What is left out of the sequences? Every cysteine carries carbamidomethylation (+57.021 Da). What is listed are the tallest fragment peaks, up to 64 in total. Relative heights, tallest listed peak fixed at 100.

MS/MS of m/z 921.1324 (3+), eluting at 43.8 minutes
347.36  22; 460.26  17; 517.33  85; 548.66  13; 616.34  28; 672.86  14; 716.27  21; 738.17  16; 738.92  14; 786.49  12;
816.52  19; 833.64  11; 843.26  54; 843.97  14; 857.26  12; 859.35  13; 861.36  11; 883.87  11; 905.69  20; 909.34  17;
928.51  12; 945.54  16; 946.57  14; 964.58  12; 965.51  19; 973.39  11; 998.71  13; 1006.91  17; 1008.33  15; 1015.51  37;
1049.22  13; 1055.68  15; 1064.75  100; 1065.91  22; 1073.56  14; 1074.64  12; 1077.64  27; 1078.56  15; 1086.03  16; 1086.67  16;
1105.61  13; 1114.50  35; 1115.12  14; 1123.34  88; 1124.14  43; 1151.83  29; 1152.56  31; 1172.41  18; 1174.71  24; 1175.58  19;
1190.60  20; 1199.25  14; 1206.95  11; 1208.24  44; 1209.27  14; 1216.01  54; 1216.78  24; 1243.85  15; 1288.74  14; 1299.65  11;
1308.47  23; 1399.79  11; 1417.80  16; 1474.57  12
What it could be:
  ISMPGMMDTILNLGLNDETVVGLAEK	99%
Calculated mass: 2760.3748 Da | Error: +0.2 ppm | Share of listed intensity explained: 58% | Cleavages seen: 14 of 25 | Stretches of unproven order: I1-M3, P4-I10, N12-L13, N16-D17, T19-V20
Identified fragments: y3+ 347.36 | y4+ 460.26 | y5+ 517.33 | y6+ 616.34 | y13++ 672.86 | b14++ 738.17 | y15++ 786.49 | y8+ 816.52 | y16++ 843.26 | b17++ 909.34 | y9-NH3+ 928.51 | y9+ 945.54 | b9+ or b18-H2O++ 964.58 | b18++ 973.39 | b20-H2O++ 1064.75 | b10+ 1077.64 | b10+ isotope 1078.56 | b21++ 1123.34 | b22++ 1151.83 | y11+ 1174.71 | y11+ isotope 1175.58 | b11+ 1190.60 | b23-H2O++ 1199.25 | b23++ 1208.24 | y23++ 1216.01 | b24++ 1243.85 | b25++ 1308.47 | b13+ 1417.80 | b14+ 1474.57

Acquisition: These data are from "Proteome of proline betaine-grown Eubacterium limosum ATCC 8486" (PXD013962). This one is from Eubacterium limosum. Experimental condition: strain: ATCC 8486; material: cells; medium: defined medium with 50 mM proline betaine; treatment: growth substrate proline betaine. Digested with trypsin. Note that the instrument was Orbitrap Fusion. The fragment scans are low resolution (about ±0.5 m/z).